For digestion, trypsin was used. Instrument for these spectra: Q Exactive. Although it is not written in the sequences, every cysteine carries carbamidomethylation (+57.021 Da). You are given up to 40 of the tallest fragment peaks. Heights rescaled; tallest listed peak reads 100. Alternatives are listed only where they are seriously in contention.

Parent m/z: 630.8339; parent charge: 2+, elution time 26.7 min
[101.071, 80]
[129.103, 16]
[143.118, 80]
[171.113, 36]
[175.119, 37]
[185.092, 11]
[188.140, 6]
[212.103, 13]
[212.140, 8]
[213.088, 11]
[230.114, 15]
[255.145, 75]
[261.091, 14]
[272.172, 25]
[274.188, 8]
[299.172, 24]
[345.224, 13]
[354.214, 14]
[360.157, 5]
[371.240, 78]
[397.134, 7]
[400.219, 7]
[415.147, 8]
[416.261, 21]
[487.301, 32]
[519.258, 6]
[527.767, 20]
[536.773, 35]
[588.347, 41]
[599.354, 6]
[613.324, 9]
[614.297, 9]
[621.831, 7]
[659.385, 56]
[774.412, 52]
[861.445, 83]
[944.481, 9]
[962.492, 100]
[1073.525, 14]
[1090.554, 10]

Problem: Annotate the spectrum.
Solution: y10 962.492; y9 861.445; a2 143.118; immonium Q 101.071; y7 659.385; y8 774.412; y6 588.347; y1 175.119; b2 171.113; y11-H2O^2 536.773; y5 487.301; b3 299.172; y4 416.261; QT internal 230.114; y11-NH3 1073.525; QT-H2O internal 212.103; y3 345.224; y11 1090.554; y10-H2O 944.481; y2 274.188; b4 400.219; prec-H2O^2 621.831

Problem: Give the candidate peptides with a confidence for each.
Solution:
- GLQTSDATAAAVR: 0.99

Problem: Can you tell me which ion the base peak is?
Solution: The peak at m/z 962.492 is y10: the last 10 residues (TSDATAAAVR), charge 1+.

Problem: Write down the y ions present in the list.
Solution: y1, y2, y3, y4, y5, y6, y7, y8, y9, y10 and y11.